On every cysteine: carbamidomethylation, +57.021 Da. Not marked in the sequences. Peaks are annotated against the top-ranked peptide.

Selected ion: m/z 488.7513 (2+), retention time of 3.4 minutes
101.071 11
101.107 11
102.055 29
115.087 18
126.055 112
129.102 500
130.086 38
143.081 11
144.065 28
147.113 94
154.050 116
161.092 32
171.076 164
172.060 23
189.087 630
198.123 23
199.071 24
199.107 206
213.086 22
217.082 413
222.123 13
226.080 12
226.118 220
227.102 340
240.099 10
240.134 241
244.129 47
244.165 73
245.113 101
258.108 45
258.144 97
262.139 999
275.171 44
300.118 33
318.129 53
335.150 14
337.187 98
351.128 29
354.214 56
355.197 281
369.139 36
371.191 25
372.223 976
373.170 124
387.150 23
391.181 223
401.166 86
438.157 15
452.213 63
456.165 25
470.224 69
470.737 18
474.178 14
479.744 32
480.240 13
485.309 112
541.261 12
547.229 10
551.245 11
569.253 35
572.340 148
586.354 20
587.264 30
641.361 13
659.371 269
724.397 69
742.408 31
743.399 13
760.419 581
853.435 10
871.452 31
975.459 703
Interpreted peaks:
ion	m/z
y3	372.223
a2	189.087
y7	760.419
y1-H2O	129.102
b2	217.082
y3-NH3	355.197
y6	659.371
int(PQ)	226.118
y5	572.340
y4	485.309
y2-NH3	258.144
y1	147.113
y3-H2O	354.214
b3	318.129
y2	275.171
y1-NH3	130.086
b3-H2O	300.118
precursor-H2O++	479.744
y7-H2O	742.408
y8-H2O	871.452
b6-H2O	587.264
imm. E	102.055
b2-H2O	199.071
b4-H2O	387.150
int(PQ-CO)	198.123
b5-H2O	474.178
y7-NH3	743.399
precursor-NH3++	480.240
y6-H2O	641.361
imm. Q	101.071
imm. K	101.107
Rank 1: SETSSLPQK
Estimated confidence: confident, 99%
PTMs: none
Molecular formula: C40H69N11O17
Error: +0.8 ppm
Explained intensity: 53%

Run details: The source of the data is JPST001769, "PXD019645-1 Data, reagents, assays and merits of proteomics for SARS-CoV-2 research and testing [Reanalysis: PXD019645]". The data also served to build spectral libraries for DIA and PRM assays of SARS-CoV-2 proteins. Peptides were generated by digestion with trypsin. Acquisition was done on Orbitrap Fusion Lumos.